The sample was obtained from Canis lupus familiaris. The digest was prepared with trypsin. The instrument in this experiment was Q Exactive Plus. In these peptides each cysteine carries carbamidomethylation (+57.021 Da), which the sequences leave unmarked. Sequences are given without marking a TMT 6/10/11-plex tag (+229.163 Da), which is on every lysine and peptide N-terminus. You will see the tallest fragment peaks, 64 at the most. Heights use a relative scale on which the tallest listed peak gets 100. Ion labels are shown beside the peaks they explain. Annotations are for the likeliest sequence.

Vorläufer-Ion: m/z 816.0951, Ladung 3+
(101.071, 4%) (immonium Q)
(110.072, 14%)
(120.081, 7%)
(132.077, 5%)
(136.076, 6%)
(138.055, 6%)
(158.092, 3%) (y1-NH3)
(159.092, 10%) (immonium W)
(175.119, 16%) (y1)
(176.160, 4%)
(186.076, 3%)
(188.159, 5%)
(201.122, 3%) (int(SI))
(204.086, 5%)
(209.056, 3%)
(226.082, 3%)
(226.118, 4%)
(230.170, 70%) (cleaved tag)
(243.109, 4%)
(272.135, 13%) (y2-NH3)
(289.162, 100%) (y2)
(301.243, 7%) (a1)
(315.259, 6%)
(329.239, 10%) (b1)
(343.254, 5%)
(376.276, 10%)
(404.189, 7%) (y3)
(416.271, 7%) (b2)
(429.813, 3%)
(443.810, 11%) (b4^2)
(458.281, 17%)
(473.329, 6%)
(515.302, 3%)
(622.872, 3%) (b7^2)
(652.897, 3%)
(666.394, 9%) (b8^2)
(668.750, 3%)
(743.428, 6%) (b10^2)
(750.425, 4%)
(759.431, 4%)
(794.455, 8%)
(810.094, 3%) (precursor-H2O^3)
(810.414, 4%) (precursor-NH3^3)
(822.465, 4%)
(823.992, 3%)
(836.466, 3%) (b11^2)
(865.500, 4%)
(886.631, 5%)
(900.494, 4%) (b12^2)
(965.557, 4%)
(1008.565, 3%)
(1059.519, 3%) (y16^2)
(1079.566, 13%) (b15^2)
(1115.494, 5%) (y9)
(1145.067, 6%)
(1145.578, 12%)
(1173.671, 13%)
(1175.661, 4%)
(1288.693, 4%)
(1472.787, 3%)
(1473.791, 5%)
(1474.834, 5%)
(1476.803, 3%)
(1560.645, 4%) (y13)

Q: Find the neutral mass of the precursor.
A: Using (m/z − 1.00728) × 3, the mass is 2445.263 Da.

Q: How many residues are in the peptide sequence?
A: 17 amino acid residues.

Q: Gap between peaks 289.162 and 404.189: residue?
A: It works out to 115.027, which fits asparagine (N) with deamidation (residue mass 115.027).

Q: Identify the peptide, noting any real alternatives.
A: VSIKPTCSPGWQGWN[+0.9840]NR
Conf.: 99%
Alternatives: none

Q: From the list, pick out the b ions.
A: b1, b2, b4, b7, b8, b10, b11, b12 and b15.